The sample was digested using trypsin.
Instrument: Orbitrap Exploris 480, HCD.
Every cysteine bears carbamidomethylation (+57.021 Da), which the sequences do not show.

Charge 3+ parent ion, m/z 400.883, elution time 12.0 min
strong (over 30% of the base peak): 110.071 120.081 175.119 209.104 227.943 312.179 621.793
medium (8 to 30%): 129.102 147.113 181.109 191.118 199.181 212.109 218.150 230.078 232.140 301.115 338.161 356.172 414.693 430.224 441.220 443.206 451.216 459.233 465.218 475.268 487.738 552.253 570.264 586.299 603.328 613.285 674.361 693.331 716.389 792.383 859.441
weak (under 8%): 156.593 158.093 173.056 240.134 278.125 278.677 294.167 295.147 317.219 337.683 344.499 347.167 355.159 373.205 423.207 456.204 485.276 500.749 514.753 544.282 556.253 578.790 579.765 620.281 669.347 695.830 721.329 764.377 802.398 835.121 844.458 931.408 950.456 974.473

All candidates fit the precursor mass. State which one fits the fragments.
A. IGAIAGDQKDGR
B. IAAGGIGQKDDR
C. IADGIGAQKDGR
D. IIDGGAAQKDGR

IIDGGAAQKDGR, listed as D.

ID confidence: 0.99
Peak identities: y1 (175.119); y10++ (487.738); a2 (199.181); y2 (232.140); y9++ (430.224); y6 (674.361); internal DGG (230.078); y4 (475.268); internal DGGA (301.115); y5 (603.328); y5-NH3 (586.299); y9 (859.441); y3 (347.167); y10 (974.473); y6++ (337.683); y11++ (544.282); y7++ (373.205); y1-NH3 (158.093)
Likely interfering peptide: HAFSGGRDTVEEHR, charge 4, m/z 400.19; its peaks: b2 (209.104); y2 (312.179); b3 (356.172); y3 (441.220); b4 (443.206); y4 (570.264)